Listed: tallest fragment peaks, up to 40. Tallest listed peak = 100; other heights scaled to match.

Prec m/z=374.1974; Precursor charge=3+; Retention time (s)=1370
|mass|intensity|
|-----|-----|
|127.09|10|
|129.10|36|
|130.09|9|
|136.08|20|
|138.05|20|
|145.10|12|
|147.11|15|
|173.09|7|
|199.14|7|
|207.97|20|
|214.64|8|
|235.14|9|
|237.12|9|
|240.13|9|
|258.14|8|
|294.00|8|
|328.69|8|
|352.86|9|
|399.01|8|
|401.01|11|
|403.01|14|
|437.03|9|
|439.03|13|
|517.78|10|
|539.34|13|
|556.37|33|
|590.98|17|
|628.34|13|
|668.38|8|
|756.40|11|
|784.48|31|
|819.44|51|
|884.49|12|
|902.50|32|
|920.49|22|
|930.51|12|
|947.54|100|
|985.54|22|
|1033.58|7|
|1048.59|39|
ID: AM[+15.9949]SERALAQK
Probability: 60%
Interpreted peaks: 129.10 -> y1-H2O | 130.09 -> y1-NH3 | 147.11 -> y1 | 258.14 -> y2-NH3 | 352.86 -> parent-CH4SO 3+ | 884.49 -> y8-H2O | 902.50 -> y8 | 985.54 -> y9-CH4SO

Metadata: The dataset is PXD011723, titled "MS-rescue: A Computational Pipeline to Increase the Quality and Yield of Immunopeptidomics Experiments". The sample was sourced from Homo sapiens. Experimental condition: strain: Jurkat; material: cells; health: T-cell acute lymphoblastic leukemia; treatment: lysis with sodium deoxycholate; dose: 0.25% (w/v); extract: HLA class I immunoprecipitation (W6/32); fraction: pooled odd fractions. Take into account that no protease digestion was applied to these peptides. Data acquired on Orbitrap Fusion Lumos.